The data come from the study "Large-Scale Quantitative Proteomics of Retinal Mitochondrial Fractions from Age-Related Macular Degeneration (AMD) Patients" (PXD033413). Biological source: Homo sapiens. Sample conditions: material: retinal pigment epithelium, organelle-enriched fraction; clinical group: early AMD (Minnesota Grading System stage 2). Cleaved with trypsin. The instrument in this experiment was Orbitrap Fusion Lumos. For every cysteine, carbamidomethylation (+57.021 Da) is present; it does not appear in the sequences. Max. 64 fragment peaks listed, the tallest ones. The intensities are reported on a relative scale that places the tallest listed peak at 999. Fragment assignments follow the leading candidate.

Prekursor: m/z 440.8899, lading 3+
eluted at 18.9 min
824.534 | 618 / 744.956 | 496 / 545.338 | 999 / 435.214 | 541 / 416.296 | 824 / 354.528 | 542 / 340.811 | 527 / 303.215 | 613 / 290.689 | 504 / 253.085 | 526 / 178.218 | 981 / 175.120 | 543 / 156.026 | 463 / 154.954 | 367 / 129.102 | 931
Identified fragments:
175.120	y1 +R
303.215	y2 +K
416.296	y3 +L
545.338	y4 +E
435.214	precursor-17^3+
Peptide matches:
- KEQM[Oxidation]NEELKR: 0.90
Chemical formula: C53H93N17O20S
Cleavages seen: 4 of 9
Protein match: Potassium voltage-gated channel subfamily B member 1 (KCNB1, Q14721)
Position in protein: 141-150